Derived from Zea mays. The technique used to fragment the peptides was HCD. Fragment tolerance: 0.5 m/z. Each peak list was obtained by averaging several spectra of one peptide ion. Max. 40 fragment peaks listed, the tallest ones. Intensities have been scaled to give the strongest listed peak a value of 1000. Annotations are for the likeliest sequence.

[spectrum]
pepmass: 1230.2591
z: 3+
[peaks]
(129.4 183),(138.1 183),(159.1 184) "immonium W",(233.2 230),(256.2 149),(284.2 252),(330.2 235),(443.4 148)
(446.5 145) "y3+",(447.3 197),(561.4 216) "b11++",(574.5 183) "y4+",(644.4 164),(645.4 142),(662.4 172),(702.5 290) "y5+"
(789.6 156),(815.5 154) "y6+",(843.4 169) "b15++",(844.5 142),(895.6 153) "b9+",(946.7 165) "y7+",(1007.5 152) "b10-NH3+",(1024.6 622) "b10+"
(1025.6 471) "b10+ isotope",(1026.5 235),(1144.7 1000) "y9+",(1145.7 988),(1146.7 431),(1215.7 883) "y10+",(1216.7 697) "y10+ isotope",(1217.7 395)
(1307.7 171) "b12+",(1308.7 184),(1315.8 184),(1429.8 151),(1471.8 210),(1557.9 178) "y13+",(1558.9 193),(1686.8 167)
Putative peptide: KFEGSTSSAEPWYNTPYSVENVAPTMIQQWIK [fairly high]
PTMs: none
Chemical formula: C168H246N40O52S
Theoretical neutral mass: 3687.7555 Da